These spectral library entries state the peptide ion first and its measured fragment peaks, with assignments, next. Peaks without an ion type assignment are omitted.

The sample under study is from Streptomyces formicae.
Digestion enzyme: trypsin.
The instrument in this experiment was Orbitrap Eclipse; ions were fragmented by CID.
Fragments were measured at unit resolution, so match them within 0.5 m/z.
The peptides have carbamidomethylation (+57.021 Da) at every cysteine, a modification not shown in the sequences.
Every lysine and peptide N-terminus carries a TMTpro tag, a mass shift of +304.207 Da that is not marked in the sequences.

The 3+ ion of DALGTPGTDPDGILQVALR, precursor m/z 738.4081
288.2	14	y2+
359.2	13	y3+
458.3	18	y4+
541.8	45	y10++
557.8	24	b9-H2O++
604.4	7	b3+
661.3	10	b4+
699.4	21	y6+
726.3	46	y14++
762.5	100	b5+
763.4	44	b5+ M+1
928.4	32	b16++
963.9	33	b17++
1020.5	35	b18++
1081.6	40	y10+
1082.6	35	y10+ M+1
1132.6	21	b9+
1133.6	19	b9+ M+1
1196.5	9	y11+
Reliability: 0.99

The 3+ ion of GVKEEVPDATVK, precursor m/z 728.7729
447.3	2	b3++
451.3	16	y1+
452.3	2	y1+ M+1
467.7	3	y6++
511.8	7	b4++
550.3	6	y2+
576.4	39	b5++
626.0	100	b6++
651.5	7	y3+
674.5	2	b7++
704.5	3	y4-H2O+
722.5	12	y4+
767.5	5	b9++
817.9	5	b10++
837.6	3	y5+
867.5	4	b11++
934.5	50	y6+
935.5	13	y6+ M+1
1005.6	4	b4-NH3+
1006.5	2	b4-NH3+ M+1
1033.6	6	y7+
1034.5	3	y7+ M+1
1250.7	6	b6+
1251.7	2	b6+ M+1
Reliability: 0.99

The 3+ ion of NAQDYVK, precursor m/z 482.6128
367.1	10	b4++
414.7	4	y4++
449.2	53	b5++
451.3	100	y1+
452.3	41	y1+ M+1
490.3	3	b2+
498.7	49	b6++
550.4	37	y2+
618.4	7	b3+
733.4	28	b4+
734.3	16	b4+ M+1
896.4	12	b5+
Reliability: 0.98

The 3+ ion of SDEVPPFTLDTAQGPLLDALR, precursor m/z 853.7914
359.2	16	y3+
474.3	17	y4+
475.2	5	y4+ M+1
587.3	5	y5+
636.3	3	b3+
735.4	100	b4+
736.3	44	b4+ M+1
744.8	7	b11-H2O++
754.4	23	b11++
780.3	41	b12-H2O++
789.3	5	b12++
797.5	34	y7+
798.4	22	y7+ M+1
836.4	5	y8-H2O+
882.4	35	b14++
913.4	18	y17++
982.5	28	y9+
1044.0	24	b17++
1053.6	8	y10+
1076.5	11	b7+
1077.4	5	b7+ M+1
1154.7	3	y11+
1177.7	4	b8+
1269.7	5	y12+
1270.7	4	y12+ M+1
1290.6	10	b9+
1291.7	4	b9+ M+1
1705.8	3	b13+
Reliability: 0.99

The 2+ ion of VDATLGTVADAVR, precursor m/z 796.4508
345.2	39	y3+
376.2	10	a1+
404.3	26	b1+
519.3	60	b2+
531.3	6	y5+
590.3	10	b3+
630.2	7	y6+
691.4	15	b4+
731.4	9	y7+
770.4	7	y8-H2O+
786.5	6	b5-H2O+
787.5	54	parent-H2O++
804.5	11	b5+
861.5	7	b6+
901.5	16	y9+
944.6	5	b7-H2O+
962.4	6	b7+
1002.6	17	y10+
1003.6	6	y10+ M+1
1043.6	7	b8-H2O+
1061.6	11	b8+
1073.6	100	y11+
1114.6	5	b9-H2O+
1188.5	75	y12+
1247.6	64	b10+
1318.7	7	b11+
1417.8	21	b12+
1418.6	6	b12+ M+1
Reliability: 0.99